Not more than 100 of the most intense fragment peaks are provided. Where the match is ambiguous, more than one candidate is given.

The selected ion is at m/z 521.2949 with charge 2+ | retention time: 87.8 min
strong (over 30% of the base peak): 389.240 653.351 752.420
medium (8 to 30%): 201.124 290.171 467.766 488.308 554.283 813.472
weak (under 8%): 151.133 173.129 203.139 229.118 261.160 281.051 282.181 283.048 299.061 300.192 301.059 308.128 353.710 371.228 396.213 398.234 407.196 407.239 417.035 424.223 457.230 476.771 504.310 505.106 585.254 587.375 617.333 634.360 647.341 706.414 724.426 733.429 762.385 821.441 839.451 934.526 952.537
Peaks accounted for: y2 +LA 203.14, y3 +S 290.17, y4 +V 389.24, y5 +V 488.31, y6 +V 587.38, y8 +PE 813.47, b2 +DI 229.12, b5 +PEV 554.28, b6 +V 653.35, b7 +V 752.42, b8 +S 839.45, b9 +L 952.54, y4-18 371.23, b8-18 821.44, b9-18 934.53, a2 201.12, a7 724.43, VSL-18 internal 282.18, VSL internal 300.19
Best hit: DIPEVVVSLA
Chance of being right: 99%
Monoisotopic mass: 1040.5754 Da
Share of listed intensity explained: 76%
Bonds covered: 7 of 9
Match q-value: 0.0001
Precursor neutral mass: 1040.575 Da

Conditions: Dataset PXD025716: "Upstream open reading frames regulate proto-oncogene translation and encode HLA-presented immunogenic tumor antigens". Sample: Homo sapiens. Conditions of this sample: material: CD34-enriched hematopoietic progenitor cells from mobilized blood; clinical group: benign (no hematological malignancy); extract: HLA class I peptides (W6/32 immunoaffinity); method: nano-LC-MS/MS, Orbitrap Fusion Lumos, CID, positive. There was no protease digestion in this experiment. Method used for fragmentation: CID.